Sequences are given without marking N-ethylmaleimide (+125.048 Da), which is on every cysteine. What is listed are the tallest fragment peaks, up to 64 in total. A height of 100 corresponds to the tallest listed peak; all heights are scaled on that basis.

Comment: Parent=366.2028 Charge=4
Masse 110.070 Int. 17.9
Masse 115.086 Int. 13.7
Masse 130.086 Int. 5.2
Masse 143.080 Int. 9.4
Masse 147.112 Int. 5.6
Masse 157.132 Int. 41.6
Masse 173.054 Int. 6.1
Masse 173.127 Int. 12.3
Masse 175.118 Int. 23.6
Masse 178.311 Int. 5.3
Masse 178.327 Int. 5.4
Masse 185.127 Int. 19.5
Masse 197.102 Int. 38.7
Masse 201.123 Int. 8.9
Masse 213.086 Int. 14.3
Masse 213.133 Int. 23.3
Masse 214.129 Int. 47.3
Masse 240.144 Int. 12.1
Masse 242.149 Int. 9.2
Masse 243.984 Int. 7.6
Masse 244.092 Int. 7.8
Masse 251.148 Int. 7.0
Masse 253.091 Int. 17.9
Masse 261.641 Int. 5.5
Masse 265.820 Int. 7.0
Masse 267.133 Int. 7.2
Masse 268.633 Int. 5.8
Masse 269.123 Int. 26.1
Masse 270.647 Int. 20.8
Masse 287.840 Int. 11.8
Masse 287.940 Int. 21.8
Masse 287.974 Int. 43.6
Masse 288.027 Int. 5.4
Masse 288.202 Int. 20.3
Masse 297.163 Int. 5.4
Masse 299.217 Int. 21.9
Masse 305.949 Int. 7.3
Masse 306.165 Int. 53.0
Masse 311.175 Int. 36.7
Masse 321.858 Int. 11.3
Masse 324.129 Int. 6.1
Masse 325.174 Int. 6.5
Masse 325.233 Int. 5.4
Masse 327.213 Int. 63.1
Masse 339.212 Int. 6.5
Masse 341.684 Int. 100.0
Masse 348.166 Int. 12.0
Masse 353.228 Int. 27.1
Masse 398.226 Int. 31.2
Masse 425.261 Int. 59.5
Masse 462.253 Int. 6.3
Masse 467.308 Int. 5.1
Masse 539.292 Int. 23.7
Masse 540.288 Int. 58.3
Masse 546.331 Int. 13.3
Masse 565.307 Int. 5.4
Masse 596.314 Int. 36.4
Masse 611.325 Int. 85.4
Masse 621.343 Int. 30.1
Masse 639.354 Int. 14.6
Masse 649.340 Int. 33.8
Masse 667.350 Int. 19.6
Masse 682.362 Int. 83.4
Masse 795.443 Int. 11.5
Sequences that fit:
1. GRLPDGALAADHLR (prob. 99%)
PTMs: none; Theoretical neutral mass: 1460.7848 Da; Error: -1.9 ppm; Matched intensity: 75%; Neutral mass: 1460.782 Da
Labelled peaks:
175.118 y1
288.202 y2
425.261 y3
213.133 y3^2
540.288 y4
270.647 y4^2
611.325 y5
306.165 y5^2
682.362 y6
341.684 y6^2
795.443 y7
398.226 y7^2
265.820 y7^3
462.253 y9^2
214.129 b2
327.213 b3
539.292 b5
596.314 b6
667.350 b7
297.163 y5-H2O^2
197.102 b2-NH3
649.340 b7-H2O
325.174 b7-H2O^2
299.217 a3
639.354 a7
115.086 AA-CO internal
143.080 AA internal
157.132 AL-CO internal
173.054 DG internal
185.127 AL internal
213.086 PD internal
242.149 GAL internal
244.092 DGA internal
251.148 HL internal
253.091 DH internal
324.129 ADH internal
110.070 Imm-H

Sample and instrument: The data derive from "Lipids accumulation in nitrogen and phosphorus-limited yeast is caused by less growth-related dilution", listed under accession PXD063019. Species listed for the study: Yarrowia lipolytica and Rhodotorula toruloides. The sample: strain: IFO0880; material: cells; method: label-free data-dependent acquisition, Orbitrap Fusion Lumos. Digestion was done with trypsin. MS/MS fragmentation: HCD.